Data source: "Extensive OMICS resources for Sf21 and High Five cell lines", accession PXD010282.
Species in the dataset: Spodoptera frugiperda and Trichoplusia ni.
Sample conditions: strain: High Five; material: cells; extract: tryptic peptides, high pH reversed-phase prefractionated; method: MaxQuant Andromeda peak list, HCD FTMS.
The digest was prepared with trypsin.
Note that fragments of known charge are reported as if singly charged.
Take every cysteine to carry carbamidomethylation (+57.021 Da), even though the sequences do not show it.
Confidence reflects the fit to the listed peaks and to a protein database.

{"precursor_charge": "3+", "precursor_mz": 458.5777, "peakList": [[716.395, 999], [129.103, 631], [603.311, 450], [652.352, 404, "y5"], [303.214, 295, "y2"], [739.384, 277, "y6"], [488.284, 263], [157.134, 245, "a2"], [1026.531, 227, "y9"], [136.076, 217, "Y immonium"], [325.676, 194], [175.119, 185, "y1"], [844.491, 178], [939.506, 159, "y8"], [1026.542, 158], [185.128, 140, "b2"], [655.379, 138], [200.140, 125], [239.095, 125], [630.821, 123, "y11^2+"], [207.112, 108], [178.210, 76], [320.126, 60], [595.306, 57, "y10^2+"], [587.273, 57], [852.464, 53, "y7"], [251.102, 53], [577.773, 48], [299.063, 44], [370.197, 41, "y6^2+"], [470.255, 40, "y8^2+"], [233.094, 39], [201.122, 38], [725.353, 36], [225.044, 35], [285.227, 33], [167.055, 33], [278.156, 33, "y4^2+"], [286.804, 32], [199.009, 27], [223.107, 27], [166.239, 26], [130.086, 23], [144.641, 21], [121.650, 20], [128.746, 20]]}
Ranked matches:
- IAYSSLSPHDKR | 99%
Modified residues: none
Formula: C60H96N18O19
Monoisotopic mass: 1372.7099 Da
Precursor mass error: +1.0 ppm
Bond coverage: 10 of 11
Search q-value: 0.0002
From protein: Uncharacterized protein LOC113503151 (LOC113503151, A0A7E5WKX5)